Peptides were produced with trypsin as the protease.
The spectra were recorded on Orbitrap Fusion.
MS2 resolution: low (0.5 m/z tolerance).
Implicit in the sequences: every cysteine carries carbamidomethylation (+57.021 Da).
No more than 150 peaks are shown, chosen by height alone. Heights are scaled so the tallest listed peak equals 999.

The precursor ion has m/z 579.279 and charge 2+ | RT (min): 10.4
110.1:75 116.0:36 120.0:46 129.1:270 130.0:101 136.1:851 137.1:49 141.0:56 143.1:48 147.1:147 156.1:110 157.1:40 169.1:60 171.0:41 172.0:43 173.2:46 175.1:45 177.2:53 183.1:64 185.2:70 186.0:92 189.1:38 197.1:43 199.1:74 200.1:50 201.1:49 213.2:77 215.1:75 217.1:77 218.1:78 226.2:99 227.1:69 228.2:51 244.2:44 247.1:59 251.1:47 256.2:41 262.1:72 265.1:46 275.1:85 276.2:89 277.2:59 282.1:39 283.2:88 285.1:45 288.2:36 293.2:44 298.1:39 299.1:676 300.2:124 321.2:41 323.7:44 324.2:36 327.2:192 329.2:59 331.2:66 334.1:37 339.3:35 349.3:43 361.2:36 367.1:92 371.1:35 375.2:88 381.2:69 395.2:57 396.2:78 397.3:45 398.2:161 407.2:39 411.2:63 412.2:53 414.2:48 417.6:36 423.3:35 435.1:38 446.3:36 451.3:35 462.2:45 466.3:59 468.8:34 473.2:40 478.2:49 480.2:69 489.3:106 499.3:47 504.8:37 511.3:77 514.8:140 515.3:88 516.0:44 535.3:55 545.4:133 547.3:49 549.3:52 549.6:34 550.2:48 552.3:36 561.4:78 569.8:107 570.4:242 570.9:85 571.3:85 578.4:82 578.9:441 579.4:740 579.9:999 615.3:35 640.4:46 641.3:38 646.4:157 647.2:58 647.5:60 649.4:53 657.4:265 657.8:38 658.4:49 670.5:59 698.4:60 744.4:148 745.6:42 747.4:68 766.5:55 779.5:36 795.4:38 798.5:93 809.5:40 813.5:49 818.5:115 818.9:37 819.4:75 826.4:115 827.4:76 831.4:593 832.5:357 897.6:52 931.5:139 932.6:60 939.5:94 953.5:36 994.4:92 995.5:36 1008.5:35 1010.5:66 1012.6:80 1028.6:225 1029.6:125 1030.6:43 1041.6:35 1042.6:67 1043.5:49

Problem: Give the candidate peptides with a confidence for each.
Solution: YYSSPANLDK
Estimated confidence: 99%
Other contenders: -

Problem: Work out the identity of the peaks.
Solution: 129.1 [y1-H2O] | 147.1 [y1] | 244.2 [y2-H2O] | 262.1 [y2] | 299.1 [a2] | 327.2 [b2] | 375.2 [y3] | 396.2 [b3-H2O] | 414.2 [b3] | 473.2 [a4] | 489.3 [y4] | 570.4 [parent-H2O++] | 640.4 [y6-NH3] | 657.4 [y6] | 744.4 [y7] | 745.6 [y7 M+1] | 813.5 [y8-H2O] | 831.4 [y8] | 832.5 [y8 M+1] | 994.4 [y9 or b9-NH3]

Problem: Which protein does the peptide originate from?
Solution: DEAD/DEAH box helicase domain protein (Nmar_0088, A9A127), residues 761 to 770.